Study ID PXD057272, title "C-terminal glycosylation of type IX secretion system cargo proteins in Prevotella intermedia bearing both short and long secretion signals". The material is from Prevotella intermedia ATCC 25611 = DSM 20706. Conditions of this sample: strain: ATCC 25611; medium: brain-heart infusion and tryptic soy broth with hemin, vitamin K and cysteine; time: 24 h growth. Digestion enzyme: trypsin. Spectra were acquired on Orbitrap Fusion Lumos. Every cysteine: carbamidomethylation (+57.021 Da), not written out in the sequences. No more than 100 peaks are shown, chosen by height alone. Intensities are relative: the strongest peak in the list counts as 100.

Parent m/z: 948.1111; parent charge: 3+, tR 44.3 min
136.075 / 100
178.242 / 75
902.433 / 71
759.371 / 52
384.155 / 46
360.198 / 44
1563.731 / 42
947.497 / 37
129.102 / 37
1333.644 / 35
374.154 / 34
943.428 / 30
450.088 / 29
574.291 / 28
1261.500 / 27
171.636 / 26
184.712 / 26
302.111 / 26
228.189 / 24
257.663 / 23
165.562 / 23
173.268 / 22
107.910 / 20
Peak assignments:
- 360.20: y3 +ANR
- 574.29: y5 +VD
- 759.37: y7 +NA
- 384.16: b3 +YGY
- 136.08: Imm-Y
Match: YGYVDNLPNEKTEGFNIENAVDANR
Probability correct: 60%
Other contenders: anything else, probability 40%